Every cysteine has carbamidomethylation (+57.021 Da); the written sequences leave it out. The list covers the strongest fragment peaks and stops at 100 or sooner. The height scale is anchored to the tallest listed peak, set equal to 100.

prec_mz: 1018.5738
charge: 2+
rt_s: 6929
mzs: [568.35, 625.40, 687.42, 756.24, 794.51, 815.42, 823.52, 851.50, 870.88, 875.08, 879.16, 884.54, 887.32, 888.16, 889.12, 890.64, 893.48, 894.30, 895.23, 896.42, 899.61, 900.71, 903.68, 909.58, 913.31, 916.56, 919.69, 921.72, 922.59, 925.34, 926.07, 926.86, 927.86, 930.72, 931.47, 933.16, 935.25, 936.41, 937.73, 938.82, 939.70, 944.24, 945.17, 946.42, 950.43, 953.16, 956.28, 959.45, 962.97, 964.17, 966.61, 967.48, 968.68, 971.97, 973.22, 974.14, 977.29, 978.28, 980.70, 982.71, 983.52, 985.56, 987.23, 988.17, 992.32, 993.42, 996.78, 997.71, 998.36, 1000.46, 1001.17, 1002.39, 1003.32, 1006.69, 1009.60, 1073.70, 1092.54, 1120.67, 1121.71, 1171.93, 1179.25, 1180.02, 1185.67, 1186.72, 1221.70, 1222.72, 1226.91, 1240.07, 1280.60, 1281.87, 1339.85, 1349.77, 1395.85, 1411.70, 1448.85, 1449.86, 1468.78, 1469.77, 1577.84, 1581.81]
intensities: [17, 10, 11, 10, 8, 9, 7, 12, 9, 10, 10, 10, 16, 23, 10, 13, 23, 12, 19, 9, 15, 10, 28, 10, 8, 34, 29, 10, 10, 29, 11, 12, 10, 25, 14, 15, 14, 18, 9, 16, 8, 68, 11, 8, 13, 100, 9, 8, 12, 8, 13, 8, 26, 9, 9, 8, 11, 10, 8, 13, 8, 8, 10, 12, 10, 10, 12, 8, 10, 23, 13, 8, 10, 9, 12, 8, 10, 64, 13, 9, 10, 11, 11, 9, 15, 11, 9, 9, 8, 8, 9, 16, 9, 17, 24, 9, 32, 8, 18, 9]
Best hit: VVQKIGPEGLVTQVENGGVL (firm)
Modifications: none
Cleavages seen: 11 of 19
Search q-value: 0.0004
Organism: Homo sapiens
Precursor neutral mass: 2035.133 Da
Stretches of unproven order: Q3-K4, P7-E8, G9-V11, N16-V19
Interpreted peaks: 953.16 (b19++), 944.24 (b19-H2O++), 1120.67 (b11+), 916.56 (y9+), 1468.78 (y15+), 919.69 (y18++), 1448.85 (b14+), 1577.84 (b15+), 1411.70 (y14+), 568.35 (b5+), 1349.77 (b13+), 1221.70 (b12+), 1121.71 (b11+ isotope), 1009.60 (prec-H2O++), 851.50 (b8+), 687.42 (y7+), 1185.67 (y12+), 1222.72 (b12+ isotope), 625.40 (b6+), 1581.81 (y16+), 1449.86 (b14+ isotope), 815.42 (y8+), 1186.72 (y12+ isotope), 1469.77 (y15+ isotope), 823.52 (a8+)

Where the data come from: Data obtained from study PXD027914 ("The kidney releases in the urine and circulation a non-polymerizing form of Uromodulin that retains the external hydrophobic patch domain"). The sample analysed here came from Homo sapiens. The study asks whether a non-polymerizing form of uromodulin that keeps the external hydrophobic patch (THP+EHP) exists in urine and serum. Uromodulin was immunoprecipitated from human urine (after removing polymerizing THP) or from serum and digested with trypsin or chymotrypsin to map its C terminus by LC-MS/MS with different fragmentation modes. Sample conditions: method: Orbitrap Fusion Lumos, chymotrypsin digest, CID. Protease: chymotrypsin. Dissociation method: CID. MS2 resolution: low (0.5 m/z tolerance).